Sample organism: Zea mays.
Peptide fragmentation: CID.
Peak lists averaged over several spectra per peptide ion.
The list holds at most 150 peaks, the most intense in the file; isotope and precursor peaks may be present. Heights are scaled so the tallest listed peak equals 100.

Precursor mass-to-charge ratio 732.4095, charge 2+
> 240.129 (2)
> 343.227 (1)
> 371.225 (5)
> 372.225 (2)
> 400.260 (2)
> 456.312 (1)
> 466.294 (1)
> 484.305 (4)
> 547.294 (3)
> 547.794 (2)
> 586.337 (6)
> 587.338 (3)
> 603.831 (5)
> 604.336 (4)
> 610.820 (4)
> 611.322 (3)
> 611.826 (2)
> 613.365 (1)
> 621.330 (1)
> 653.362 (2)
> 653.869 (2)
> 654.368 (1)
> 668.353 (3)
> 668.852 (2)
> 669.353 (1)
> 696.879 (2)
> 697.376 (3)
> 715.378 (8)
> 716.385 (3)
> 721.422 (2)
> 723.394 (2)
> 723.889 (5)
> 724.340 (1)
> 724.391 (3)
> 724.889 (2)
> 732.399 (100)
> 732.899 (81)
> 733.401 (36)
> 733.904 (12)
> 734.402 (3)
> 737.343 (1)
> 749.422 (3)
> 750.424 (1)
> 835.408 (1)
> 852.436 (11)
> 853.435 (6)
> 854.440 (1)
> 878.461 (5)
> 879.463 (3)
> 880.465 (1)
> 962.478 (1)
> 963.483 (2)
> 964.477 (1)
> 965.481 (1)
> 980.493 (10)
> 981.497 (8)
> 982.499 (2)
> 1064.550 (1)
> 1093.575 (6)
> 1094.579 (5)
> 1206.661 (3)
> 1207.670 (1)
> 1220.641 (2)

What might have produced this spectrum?
ASVLIQHEWRPK (prob. 99%)

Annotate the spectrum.
400.26: y3
586.34: y4
715.38: y5
852.44: y6
980.49: y7
1093.58: y8
547.29: y8^2+
1206.66: y9
603.83: y9^2+
653.36: y10^2+
696.88: y11^2+
371.23: b4
484.31: b5
749.42: b7
878.46: b8
1064.55: b9
1220.64: b10
610.82: b10^2+
697.38: y5-18
835.41: y6-17
962.48: y7-18
240.13: b3-18
466.29: b5-18
343.23: a4
456.31: a5
721.42: a7
723.39: precursor-18^2+
723.89: precursor-17^2+
732.40: precursor^2+
372.23: b4 13C
547.79: y8^2+ 13C
587.34: y4 13C
604.34: y9^2+ 13C
611.32: b10^2+ 13C
611.83: b10^2+ 13C2
653.87: y10^2+ 13C
654.37: y10^2+ 13C2
716.39: y5 13C
724.39: precursor-17^2+ 13C
724.89: precursor-17^2+ 13C2
732.90: precursor^2+ 13C
733.40: precursor^2+ 13C2
733.90: precursor^2+ 13C3
750.42: b7 13C
853.44: y6 13C
854.44: y6 13C2
879.46: b8 13C
880.47: b8 13C2
981.50: y7 13C
982.50: y7 13C2
1094.58: y8 13C
1207.67: y9 13C

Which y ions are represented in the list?
y3, y4, y5, y6, y7, y8, y9, y10 and y11.